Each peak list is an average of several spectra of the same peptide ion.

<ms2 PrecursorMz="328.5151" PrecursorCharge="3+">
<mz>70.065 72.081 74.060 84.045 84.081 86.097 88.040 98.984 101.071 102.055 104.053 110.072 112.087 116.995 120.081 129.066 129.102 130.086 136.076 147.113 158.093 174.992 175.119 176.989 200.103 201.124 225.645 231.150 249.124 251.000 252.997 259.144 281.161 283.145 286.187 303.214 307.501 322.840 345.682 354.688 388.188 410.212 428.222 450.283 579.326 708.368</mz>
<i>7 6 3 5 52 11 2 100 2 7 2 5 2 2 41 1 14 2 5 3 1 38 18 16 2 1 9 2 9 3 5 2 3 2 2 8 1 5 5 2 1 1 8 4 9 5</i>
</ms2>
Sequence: KFEEFKR [confident, 99%]
Chemical formula: C46H70N12O12
Share of listed intensity explained: 43%
Organism: Escherichia coli
Fragment annotation: Imm-K-NH3 at 84.081, Imm-F at 120.081, y1+ at 175.119, y3++ at 225.645, y4+ at 579.326, y6++ at 428.222, y2+ at 303.214, Imm-E at 102.055, precursor-NH3+++ at 322.840, Imm-E-H2O at 84.045, y5+ at 708.368, y5-H2O++ at 345.682, y3+ at 450.283, y4-H2O++ at 281.161, Imm-R-NH3 at 112.087, y5++ at 354.688, y2-NH3+ at 286.187, b2-NH3+ at 259.144, y1-NH3+ at 158.093, b3-NH3+ at 388.188

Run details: The sample derives from Escherichia coli. MS2 fragmentation method: HCD.